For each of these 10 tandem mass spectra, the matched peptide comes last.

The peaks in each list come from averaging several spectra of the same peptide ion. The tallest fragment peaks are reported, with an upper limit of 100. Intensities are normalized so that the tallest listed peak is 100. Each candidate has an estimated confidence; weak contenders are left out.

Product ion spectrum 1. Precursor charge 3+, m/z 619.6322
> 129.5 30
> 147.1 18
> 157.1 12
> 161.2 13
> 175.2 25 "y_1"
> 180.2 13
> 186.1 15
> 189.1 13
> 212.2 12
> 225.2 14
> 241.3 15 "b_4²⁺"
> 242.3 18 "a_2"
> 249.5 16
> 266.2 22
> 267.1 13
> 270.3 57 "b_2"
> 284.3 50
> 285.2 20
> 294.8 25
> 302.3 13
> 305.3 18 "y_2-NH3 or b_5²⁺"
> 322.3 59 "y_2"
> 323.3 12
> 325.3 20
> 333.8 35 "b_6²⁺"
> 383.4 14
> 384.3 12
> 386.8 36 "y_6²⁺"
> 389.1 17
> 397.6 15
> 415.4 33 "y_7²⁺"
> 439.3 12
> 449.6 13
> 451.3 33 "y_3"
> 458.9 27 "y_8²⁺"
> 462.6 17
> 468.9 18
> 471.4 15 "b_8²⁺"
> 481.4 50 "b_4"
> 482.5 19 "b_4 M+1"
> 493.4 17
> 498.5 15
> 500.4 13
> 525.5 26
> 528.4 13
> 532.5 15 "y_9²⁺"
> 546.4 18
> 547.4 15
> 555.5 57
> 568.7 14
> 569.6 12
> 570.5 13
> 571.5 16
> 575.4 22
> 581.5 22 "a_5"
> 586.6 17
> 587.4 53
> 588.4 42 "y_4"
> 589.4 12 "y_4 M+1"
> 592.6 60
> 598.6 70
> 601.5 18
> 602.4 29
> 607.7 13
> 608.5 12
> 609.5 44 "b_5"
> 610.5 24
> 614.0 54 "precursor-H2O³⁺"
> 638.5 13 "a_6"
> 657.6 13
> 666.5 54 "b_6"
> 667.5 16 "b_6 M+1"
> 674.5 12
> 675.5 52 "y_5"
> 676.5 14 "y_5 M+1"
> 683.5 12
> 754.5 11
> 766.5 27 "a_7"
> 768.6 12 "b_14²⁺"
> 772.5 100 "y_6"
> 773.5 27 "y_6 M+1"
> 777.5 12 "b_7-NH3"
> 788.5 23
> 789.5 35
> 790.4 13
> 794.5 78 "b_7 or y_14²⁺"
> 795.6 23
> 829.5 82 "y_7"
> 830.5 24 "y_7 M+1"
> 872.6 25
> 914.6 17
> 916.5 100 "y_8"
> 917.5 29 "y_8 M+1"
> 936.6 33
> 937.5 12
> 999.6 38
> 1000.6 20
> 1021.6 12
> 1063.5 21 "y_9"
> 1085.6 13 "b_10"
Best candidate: RLPNQGQM[Oxidation]SGPSHEFR (99%)
Bond coverage: 13 of 15

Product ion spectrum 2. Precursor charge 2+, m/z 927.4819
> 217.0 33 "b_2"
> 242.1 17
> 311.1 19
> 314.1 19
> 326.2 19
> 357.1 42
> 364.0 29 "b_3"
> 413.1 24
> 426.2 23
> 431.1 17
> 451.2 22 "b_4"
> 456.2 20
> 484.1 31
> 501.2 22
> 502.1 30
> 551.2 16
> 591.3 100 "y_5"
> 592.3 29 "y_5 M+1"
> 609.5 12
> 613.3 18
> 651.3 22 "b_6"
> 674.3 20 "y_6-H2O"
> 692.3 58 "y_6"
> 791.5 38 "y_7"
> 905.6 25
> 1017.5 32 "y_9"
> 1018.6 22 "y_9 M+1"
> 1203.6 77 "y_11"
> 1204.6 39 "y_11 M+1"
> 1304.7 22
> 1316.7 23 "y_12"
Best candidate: SEM[Oxidation]SSIGELLVTPFLSK (99%)
Bond coverage: 9 of 16

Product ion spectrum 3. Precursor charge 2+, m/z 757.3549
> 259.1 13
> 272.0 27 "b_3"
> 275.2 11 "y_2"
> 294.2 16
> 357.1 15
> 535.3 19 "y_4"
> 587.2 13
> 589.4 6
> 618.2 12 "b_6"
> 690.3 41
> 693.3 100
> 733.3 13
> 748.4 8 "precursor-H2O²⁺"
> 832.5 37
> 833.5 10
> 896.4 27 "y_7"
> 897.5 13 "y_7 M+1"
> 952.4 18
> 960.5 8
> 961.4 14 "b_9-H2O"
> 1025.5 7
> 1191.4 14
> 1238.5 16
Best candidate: VGDM[Oxidation]AQVFDLM[Oxidation]QK (90%)
Bond coverage: 4 of 12

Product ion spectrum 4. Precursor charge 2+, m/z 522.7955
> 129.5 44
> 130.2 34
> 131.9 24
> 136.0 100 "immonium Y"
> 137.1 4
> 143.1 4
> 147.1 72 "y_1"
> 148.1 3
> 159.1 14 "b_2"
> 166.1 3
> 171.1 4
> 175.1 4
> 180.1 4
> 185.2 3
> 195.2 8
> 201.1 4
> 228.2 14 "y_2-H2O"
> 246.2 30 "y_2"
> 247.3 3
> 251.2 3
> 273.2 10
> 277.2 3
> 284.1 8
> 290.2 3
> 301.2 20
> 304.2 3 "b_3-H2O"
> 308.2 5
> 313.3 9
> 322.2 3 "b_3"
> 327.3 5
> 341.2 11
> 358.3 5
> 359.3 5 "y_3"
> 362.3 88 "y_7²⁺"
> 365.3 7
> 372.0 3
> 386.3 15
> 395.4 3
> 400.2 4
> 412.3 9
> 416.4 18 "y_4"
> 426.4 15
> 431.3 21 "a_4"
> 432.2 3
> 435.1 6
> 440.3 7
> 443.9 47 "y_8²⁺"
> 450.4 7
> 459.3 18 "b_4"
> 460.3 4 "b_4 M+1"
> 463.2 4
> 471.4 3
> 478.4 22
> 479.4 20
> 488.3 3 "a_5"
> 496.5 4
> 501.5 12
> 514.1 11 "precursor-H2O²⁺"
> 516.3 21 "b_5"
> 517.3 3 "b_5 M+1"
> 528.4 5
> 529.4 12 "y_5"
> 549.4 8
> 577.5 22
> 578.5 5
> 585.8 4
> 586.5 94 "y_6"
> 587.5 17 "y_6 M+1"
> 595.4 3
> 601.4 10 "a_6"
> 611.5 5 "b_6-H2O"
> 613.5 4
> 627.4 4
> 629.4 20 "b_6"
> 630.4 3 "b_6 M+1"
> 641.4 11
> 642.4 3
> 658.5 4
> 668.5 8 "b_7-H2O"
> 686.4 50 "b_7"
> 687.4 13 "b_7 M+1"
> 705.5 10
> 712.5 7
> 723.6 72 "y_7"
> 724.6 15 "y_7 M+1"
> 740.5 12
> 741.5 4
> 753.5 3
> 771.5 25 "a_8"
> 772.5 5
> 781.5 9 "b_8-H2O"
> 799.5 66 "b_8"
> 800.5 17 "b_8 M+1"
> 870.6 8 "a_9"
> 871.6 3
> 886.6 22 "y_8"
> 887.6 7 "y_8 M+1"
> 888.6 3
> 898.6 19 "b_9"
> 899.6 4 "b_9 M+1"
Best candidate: SAYHGIGLVK (99%)
Bond coverage: 8 of 9

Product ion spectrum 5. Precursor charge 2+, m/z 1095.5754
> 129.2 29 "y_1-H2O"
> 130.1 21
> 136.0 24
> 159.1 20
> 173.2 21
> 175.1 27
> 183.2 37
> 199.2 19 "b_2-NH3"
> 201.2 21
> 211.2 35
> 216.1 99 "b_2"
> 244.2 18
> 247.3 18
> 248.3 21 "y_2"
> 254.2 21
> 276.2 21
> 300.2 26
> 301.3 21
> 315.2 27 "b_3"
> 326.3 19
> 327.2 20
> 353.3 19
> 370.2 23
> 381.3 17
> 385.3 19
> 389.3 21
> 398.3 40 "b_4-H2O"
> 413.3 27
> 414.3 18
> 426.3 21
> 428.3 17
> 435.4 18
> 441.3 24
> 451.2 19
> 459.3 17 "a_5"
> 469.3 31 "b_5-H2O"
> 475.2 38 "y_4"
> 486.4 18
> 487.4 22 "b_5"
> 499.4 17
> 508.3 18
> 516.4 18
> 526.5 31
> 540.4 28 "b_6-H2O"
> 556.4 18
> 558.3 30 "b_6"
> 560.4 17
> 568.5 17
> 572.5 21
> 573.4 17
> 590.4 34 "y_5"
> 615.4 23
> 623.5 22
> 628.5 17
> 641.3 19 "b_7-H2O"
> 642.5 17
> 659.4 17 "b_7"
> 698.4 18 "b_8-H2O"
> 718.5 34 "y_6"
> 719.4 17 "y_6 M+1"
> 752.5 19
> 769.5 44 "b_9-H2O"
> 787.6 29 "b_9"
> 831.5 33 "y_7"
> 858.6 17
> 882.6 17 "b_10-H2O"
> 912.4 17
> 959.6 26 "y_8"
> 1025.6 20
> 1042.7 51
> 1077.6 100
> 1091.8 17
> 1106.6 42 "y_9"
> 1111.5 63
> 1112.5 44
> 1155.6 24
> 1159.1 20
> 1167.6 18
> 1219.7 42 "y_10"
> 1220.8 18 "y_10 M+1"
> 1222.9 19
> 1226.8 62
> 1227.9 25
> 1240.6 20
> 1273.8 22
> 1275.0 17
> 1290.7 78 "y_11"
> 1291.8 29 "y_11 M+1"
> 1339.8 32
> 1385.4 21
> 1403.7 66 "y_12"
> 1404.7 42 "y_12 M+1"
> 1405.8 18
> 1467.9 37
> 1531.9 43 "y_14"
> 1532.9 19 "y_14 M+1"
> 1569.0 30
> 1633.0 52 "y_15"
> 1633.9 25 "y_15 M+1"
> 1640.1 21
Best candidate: SQVTAATGAIALM[Oxidation]QLQDNLTK (99%)
Bond coverage: 15 of 20

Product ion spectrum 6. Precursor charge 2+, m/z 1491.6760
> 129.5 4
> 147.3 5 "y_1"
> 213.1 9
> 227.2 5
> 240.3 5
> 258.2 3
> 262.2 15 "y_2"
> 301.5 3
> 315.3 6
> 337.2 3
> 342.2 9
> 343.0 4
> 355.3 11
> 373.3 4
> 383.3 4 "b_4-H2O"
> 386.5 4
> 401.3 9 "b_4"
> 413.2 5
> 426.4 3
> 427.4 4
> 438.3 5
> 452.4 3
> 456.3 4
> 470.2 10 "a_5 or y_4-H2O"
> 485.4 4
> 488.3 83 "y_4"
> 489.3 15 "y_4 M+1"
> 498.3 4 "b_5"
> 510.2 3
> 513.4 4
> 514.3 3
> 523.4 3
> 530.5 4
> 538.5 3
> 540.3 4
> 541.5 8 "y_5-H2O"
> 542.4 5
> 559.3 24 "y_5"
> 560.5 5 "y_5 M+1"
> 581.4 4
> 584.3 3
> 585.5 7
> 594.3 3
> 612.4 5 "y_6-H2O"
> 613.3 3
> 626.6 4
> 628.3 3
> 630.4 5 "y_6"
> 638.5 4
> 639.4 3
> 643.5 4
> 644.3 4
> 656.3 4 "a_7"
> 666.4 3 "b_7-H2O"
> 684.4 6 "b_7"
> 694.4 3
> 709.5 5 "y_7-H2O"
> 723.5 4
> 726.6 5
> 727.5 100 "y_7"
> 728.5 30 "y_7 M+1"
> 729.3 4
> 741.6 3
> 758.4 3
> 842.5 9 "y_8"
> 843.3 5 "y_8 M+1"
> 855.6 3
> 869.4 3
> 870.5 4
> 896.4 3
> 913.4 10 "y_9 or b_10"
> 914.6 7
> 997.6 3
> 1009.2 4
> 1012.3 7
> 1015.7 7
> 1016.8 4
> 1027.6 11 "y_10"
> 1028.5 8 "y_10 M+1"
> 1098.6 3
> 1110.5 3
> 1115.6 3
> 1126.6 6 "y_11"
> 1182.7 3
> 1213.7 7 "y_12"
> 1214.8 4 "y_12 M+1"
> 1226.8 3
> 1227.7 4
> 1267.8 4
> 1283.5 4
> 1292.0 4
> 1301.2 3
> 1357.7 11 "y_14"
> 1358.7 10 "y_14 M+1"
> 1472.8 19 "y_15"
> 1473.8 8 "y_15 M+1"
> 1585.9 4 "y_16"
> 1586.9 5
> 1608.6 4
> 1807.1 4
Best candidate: VDGEPDAATGVEQQIDGSSVNADPAAPEDK (99%)
Bond coverage: 16 of 29

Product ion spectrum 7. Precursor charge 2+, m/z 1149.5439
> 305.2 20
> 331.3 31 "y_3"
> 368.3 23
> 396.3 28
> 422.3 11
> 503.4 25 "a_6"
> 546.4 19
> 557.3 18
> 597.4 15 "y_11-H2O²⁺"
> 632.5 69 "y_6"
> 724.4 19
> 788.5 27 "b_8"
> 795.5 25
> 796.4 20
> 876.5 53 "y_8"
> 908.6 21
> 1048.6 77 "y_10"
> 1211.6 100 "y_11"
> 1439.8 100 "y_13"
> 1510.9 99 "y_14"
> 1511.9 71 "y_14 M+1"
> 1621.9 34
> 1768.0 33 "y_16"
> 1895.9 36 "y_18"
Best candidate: VM[Oxidation]GVGAEQAIDYTAEDTEAAIK (90%)
Bond coverage: 9 of 21

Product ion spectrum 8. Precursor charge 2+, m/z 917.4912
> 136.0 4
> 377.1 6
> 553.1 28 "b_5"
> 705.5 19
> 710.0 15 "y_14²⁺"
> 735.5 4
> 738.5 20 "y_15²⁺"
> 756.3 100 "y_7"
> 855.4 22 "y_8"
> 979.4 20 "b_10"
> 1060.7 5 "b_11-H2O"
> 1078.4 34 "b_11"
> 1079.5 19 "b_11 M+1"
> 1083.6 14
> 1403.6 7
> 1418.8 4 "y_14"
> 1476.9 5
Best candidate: VMQGHAGANLVPLVASNR (90%)
Bond coverage: 5 of 17

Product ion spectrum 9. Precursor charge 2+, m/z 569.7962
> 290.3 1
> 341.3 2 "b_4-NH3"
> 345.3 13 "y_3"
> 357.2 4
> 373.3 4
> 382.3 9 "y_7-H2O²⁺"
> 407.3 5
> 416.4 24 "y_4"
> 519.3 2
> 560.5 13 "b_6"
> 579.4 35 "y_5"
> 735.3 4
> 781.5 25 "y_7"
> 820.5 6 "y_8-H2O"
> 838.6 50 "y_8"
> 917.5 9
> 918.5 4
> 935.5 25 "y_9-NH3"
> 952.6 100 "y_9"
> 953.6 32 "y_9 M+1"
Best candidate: SVNGTTYAGIR (99%)
Bond coverage: 6 of 10

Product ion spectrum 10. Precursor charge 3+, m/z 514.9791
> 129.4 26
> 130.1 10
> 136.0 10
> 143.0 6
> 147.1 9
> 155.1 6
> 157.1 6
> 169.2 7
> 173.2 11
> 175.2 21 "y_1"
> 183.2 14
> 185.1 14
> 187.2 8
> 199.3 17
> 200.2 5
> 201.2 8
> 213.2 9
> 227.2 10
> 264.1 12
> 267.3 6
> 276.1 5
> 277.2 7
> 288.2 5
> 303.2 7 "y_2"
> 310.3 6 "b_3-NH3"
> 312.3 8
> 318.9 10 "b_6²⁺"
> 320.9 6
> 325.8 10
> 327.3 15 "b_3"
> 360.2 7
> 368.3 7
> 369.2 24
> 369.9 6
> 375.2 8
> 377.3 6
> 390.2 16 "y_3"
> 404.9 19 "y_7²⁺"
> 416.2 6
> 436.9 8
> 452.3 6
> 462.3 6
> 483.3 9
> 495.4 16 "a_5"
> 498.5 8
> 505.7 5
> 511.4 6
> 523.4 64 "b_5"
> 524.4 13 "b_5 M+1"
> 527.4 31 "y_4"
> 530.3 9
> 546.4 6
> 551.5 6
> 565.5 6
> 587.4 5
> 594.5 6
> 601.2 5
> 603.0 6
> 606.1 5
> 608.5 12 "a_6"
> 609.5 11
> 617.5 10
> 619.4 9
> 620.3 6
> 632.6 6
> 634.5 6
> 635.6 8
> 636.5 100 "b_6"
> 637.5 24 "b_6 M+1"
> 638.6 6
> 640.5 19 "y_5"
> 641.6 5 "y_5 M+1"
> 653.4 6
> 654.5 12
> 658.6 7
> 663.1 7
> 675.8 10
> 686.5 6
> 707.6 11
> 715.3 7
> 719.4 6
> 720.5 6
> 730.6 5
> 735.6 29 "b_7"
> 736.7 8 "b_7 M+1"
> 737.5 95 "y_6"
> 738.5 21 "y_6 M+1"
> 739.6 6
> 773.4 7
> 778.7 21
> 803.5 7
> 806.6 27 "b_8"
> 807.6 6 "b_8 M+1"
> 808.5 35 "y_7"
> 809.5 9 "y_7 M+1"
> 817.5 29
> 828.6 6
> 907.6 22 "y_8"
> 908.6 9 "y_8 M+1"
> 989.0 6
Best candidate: RGIPVLVAPLHSQR (99%)
Bond coverage: 10 of 13

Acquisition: Origin (species): Zea mays. MS2 fragmentation method: HCD. Fragments were measured at unit resolution, so match them within 0.5 m/z.